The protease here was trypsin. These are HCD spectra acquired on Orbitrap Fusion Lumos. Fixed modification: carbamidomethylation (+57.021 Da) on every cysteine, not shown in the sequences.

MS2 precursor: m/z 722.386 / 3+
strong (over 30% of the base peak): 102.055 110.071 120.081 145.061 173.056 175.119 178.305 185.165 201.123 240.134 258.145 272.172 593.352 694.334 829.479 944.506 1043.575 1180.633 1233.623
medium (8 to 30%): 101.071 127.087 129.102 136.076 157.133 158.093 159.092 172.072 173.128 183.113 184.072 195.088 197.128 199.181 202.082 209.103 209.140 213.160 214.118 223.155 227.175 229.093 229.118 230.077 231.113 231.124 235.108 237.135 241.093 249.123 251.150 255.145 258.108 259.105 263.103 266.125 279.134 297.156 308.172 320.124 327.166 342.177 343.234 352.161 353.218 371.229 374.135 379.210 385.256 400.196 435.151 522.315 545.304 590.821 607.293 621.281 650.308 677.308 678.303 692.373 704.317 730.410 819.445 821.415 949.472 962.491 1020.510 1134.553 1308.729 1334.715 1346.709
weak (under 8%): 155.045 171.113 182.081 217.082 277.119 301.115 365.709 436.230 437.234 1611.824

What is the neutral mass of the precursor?
2164.136 Da = 3 × (m/z − 1.00728).

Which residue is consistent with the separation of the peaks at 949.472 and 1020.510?
A residue mass of 71.037, that of alanine (A), matches the observed gap of 71.038.

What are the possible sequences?
LVNNIAGHIVNAQEFLQER
How sure: confident, 99%

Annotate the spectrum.
101.071: Q immonium
102.055: E immonium
110.071: H immonium
120.081: F immonium
158.093: y1-NH3+
175.119: y1+
185.165: a2+
213.160: b2+
266.125: AGH internal
308.172: GHI internal
342.177: NNI internal
379.210: IAGH internal
545.304: y4+
692.373: y5+
819.445: b8+
821.415: y6+
949.472: y7+
1020.510: y8+
1134.553: y9+
1233.623: y10+
1346.709: y11+
1611.824: y14+

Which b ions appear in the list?
b2 and b8.

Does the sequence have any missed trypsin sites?
The peptide contains none.

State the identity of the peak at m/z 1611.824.
The peak at m/z 1611.824 is y14+: the last 14 residues (AGHIVNAQEFLQER), charge 1+.